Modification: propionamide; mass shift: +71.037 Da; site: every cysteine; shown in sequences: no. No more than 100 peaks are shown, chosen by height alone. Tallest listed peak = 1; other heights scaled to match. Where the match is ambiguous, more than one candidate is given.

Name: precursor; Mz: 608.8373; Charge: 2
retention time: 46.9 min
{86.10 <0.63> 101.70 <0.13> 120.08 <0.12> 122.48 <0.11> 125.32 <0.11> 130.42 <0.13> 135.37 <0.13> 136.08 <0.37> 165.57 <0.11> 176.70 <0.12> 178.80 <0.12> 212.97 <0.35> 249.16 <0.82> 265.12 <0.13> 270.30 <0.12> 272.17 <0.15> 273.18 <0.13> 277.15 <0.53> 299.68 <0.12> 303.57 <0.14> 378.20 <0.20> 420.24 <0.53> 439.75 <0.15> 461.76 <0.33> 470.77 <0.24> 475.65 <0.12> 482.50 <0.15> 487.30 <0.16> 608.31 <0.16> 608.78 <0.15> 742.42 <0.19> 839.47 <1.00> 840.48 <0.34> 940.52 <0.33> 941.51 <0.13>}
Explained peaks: 839.47 -> y8; 249.16 -> a2; 86.10 -> L/I immonium; 420.24 -> y8(2+); 277.15 -> b2; 136.08 -> Y immonium; 840.48 -> y8 iso1; 940.52 -> y9; 461.76 -> y9-H2O(2+); 470.77 -> y9(2+); 378.20 -> b3; 742.42 -> y7; 272.17 -> y2; 265.12 -> internal YT; 299.68 -> y5(2+)
Interpretation: LYTPSGNVIPR (prob. 0.98)
Modifications: none | Calculated monoisotopic mass: 1215.6612 Da | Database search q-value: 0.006 | Source protein: Transmembrane protein 177 (TMEM177, E1BDP4) | Position in protein: 271-281 | Measured neutral mass: 1215.660 Da

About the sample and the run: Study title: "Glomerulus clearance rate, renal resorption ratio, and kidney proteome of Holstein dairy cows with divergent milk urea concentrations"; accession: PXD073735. Sample: Bos taurus. enzyme=trypsin. Instrument used: Q Exactive HF.